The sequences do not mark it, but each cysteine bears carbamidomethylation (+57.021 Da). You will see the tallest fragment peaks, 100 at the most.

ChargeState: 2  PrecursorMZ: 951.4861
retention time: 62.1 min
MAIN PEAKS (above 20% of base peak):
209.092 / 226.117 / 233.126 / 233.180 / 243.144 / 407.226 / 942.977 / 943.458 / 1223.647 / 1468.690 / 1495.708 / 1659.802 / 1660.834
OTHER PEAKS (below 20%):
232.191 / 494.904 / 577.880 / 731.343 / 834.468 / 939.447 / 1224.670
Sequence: NKGESYFIEKEGLPYK (strong, 90%)
Mods: none
Molecular formula: C88H132N20O27
Theoretical neutral mass: 1900.9571 Da
Precursor error: +0.3 ppm
Intensity explained: 59%
Bonds covered: 5 of 15
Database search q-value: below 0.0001
Protein's organism: Bacillus atrophaeus
Residues the ladder does not order: N1-K2, G3-Y6, F7-I8, K10-L13, P14-K16
Assignments:
y3: 407.226
y7: 834.468
y10: 1223.647
y14: 1659.802
b2: 243.144
b8: 939.447
b13: 1495.708
b2-NH3: 226.117
precursor-NH3++: 942.977

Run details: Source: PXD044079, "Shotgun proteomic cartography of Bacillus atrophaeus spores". Sample: Bacillus atrophaeus ATCC 9372. Experimental condition: strain: ATCC 9372; material: spores; extract: SDS-PAGE single band, trypsin digest. Peptides were produced with trypsin as the protease. Which instrument? Q Exactive HF.